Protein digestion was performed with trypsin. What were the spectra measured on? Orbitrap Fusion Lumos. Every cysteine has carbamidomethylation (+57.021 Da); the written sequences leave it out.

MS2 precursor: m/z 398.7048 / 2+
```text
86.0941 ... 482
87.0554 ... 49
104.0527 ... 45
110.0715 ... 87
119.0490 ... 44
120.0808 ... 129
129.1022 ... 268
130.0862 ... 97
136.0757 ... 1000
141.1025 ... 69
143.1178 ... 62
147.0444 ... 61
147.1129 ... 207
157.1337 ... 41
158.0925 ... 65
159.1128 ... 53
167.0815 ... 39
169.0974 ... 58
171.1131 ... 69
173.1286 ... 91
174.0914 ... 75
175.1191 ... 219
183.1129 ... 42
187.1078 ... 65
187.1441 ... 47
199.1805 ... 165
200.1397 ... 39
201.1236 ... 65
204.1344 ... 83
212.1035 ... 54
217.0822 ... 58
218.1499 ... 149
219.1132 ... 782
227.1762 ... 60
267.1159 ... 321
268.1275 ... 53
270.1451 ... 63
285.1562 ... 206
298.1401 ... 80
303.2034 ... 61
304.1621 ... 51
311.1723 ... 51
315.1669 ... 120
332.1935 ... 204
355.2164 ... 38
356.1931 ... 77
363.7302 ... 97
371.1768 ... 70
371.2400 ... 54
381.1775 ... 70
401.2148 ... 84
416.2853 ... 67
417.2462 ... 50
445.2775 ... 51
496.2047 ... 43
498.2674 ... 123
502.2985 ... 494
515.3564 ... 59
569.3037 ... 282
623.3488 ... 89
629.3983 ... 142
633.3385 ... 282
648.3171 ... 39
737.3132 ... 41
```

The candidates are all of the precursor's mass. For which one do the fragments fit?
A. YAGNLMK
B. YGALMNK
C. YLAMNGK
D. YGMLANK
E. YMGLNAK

Selected: E, YMGLNAK.

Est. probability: 99%
Fragment ions: 87.06 -> N immonium, 104.05 -> M immonium, 129.10 -> y1-H2O, 130.09 -> y1-NH3, 136.08 -> Y immonium, 143.12 -> int. GL-CO, 147.11 -> y1, 171.11 -> int. GL, 200.14 -> y2-H2O, 201.12 -> y2-NH3, 218.15 -> y2, 267.12 -> a2, 285.16 -> int. GLN, 315.17 -> y3-NH3, 332.19 -> y3, 356.19 -> int. GLNA, 445.28 -> y4, 502.30 -> y5, 633.34 -> y6